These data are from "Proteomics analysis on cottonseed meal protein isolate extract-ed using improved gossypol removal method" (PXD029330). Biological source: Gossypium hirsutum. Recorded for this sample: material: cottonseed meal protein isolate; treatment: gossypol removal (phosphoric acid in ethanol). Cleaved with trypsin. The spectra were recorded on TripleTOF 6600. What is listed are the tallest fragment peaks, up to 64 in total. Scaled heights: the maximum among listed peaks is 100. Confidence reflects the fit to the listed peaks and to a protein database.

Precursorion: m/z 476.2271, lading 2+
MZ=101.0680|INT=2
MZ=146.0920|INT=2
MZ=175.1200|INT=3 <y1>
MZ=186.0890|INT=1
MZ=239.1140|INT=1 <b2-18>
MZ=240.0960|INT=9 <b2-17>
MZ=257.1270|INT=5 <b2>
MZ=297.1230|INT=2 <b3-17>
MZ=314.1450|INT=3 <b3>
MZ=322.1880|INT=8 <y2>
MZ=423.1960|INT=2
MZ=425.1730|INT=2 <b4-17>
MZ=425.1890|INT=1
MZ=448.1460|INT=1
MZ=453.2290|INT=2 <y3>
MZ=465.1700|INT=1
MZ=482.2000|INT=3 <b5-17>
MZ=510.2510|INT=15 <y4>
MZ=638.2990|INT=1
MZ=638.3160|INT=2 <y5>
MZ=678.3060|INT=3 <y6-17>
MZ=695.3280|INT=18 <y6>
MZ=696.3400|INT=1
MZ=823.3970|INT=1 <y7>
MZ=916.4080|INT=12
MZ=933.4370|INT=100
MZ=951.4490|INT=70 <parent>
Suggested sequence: QQGQGMFR - firm
Chemical formula: C39H62N14O12S
Theoretical neutral mass: 950.4392 Da
Bonds covered: 7 of 7
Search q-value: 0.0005
Order taken from the database: none